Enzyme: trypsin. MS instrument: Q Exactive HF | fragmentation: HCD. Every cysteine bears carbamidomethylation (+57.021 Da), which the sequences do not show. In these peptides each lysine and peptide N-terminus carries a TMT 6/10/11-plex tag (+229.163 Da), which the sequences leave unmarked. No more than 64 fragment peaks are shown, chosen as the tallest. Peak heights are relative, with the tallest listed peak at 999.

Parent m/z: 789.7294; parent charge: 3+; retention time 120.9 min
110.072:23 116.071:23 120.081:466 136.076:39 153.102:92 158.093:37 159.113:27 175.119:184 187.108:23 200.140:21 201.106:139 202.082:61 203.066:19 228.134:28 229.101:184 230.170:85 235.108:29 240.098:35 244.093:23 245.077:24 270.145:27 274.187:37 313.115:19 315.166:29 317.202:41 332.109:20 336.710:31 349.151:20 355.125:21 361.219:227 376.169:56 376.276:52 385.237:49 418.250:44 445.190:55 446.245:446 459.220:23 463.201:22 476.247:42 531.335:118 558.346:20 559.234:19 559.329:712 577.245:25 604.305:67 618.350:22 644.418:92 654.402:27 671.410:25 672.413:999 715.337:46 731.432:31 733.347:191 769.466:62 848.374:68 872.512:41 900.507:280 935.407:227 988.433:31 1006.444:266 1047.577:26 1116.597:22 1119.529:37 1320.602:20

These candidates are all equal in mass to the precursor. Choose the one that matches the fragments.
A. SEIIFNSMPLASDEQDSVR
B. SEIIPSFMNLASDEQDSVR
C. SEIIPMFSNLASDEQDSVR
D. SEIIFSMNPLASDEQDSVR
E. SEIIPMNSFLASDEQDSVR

Which one? C, SEIIPMFSNLASDEQDSVR. The number of matched b and y ions is 14 for A, 15 for B, 18 for C, 14 for D and 16 for E.

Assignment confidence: 99%
Assignments: 175.119: y(1)+ | 274.187: y(2)+ | 361.219: y(3)+ | 476.247: y(4)+ | 604.305: y(5)+ | 733.347: y(6)+ | 848.374: y(7)+ | 935.407: y(8)+ | 1006.444: y(9)+ | 1119.529: y(10)+ | 1320.602: y(12)+ | 317.202: b(1)+ | 446.245: b(2)+ | 559.329: b(3)+ | 672.413: b(4)+ | 769.466: b(5)+ | 900.507: b(6)+ | 1047.577: b(7)+ | 158.093: y(1)-NH3+ | 459.220: y(4)-NH3+ | 715.337: y(6)-H2O+ | 988.433: y(9)-H2O+ | 654.402: b(4)-H2O+ | 1116.597: b(8)-H2O+ | 418.250: a(2)+ | 531.335: a(3)+ | 644.418: a(4)+ | 872.512: a(6)+ | 159.113: int. SV-CO | 187.108: int. SV | 200.140: int. NL-CO | 201.106: int. PM-CO | 202.082: int. SN | 203.066: int. SD | 228.134: int. NL | 229.101: int. PM | 235.108: int. FS | 244.093: int. QD | 245.077: int. DE | 315.166: int. SNL | 332.109: int. SDE | 349.151: int. FSN | 376.169: int. PMF | 463.201: int. PMFS | 577.245: int. PMFSN | 120.081: imm. F | 230.170: whole tag